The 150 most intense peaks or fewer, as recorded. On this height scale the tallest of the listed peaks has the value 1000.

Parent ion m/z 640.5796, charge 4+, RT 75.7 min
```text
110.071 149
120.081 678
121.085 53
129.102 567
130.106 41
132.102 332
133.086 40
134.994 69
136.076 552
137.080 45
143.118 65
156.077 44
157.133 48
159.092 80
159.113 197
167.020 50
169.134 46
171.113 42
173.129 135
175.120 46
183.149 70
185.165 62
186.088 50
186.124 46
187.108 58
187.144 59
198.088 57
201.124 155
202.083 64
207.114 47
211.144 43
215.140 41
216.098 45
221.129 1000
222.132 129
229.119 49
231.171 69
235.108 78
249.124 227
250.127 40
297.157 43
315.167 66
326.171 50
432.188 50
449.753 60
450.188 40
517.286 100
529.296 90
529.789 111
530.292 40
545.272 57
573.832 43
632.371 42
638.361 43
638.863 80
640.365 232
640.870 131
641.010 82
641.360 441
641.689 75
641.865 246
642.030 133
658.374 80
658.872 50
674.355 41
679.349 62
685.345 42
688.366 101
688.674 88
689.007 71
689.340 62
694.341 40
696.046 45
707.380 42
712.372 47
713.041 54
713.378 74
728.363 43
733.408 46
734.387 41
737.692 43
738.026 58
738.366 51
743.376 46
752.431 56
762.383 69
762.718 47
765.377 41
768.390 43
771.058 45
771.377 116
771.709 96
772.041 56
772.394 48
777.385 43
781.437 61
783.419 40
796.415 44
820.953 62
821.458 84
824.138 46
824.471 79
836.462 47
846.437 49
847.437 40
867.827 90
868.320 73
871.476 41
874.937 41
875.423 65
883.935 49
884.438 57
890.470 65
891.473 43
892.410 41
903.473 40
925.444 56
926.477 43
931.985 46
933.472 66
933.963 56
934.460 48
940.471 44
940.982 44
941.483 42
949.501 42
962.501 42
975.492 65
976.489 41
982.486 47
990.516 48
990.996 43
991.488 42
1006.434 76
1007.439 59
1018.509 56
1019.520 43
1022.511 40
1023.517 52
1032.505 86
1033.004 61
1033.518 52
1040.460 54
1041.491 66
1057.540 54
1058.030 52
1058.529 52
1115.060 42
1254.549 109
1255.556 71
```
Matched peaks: 132.102 y1, 231.171 y2, 771.058 y20+++, 249.124 b2, 925.444 b8, 1040.460 b9, 1254.549 b11, 762.383 b13++, 883.935 b15++, 940.471 b16++, 1057.540 b18++, 743.376 b19+++, 890.470 y8-H2O, 990.516 y17-NH3++, 432.188 b4-H2O, 545.272 b5-H2O, 874.937 b15-H2O++, 875.423 b15-NH3++, 221.129 a2, 297.157 int NSI-H2O, 315.167 int NSI, 120.081 F immonium, 136.076 Y immonium, 121.085 F immonium isotope, 137.080 Y immonium isotope, 222.132 a2 isotope, 250.127 b2 isotope, 884.438 b15++ isotope, 891.473 y8-H2O isotope, 1255.556 b11 isotope
Proposed sequence: TFNSIMKCDVDIRKDLYANTVL [confident]
Mods: none; Monoisotopic mass: 2558.2873 Da; Mass error: +0.8 ppm; Stretches of unproven order: T1-F2, N3-C8, V10-D11, I12-R13, K14-D15, Y17-A18

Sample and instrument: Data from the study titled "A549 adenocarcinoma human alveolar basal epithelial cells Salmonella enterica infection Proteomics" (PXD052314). Species listed for the study: Escherichia coli and Homo sapiens. The sample: strain: A549; material: cells. Undigested sample; no protease applied. Data were collected with HCD fragmentation on Orbitrap Exploris 480.